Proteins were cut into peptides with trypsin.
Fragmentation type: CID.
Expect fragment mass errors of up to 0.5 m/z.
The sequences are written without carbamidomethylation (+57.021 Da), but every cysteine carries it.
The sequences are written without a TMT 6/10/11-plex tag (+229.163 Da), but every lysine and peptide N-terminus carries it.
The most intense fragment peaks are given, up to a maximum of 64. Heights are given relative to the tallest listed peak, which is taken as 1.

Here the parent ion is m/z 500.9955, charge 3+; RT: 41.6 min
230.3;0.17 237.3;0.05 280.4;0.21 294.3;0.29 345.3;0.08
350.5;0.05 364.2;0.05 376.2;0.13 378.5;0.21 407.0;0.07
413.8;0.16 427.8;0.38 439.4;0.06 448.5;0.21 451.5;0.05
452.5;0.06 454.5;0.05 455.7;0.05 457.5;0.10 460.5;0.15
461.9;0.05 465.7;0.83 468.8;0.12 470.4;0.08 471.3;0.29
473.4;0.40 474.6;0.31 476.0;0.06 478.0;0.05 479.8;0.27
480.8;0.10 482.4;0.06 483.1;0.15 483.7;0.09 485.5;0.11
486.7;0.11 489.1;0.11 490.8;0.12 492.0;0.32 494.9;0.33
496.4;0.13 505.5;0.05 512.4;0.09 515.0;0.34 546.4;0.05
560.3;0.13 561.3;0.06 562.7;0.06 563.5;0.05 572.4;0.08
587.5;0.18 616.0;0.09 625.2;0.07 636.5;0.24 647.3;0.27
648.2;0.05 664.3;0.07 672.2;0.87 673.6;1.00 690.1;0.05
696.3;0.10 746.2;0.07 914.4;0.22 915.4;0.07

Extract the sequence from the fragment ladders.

For precursor m/z 500.9955 and charge 3+: neutral mass 1499.965 Da.

y series from the C-terminal end, starting value H2O + H+ (19.018):
y1 376.2: +357.2 = K(+229.16)
y2 473.4: +97.2 = P
y3 560.3: +86.9 = S
y4 647.3: +87.0 = S
y ion 914.4: +267.1 = a gap, not read here
MH+ exceeds the last y ion by 586.6, corresponding to K(+229.16) with the terminal +229.16

Together the steps give K{267.1}SSPK, with each open stretch written as its mass.

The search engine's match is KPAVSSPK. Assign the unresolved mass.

267.1: PAV, 267.158 by calculation
Its calculated mass is 1499.964 Da, and the precursor gives 1499.965.

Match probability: 99%
Fragment annotation: 473.4 y2+, 427.8 b4++, 515.0 b6++, 494.9 precursor-H2O+++, 294.3 b1++, 471.3 b5++, 647.3 y4+, 914.4 y7+, 378.5 b3++, 587.5 b1+, 376.2 y1+, 560.3 y3+, 457.5 y7++, 915.4 y7+ isotope, 561.3 y3+ isotope, 648.2 y4+ isotope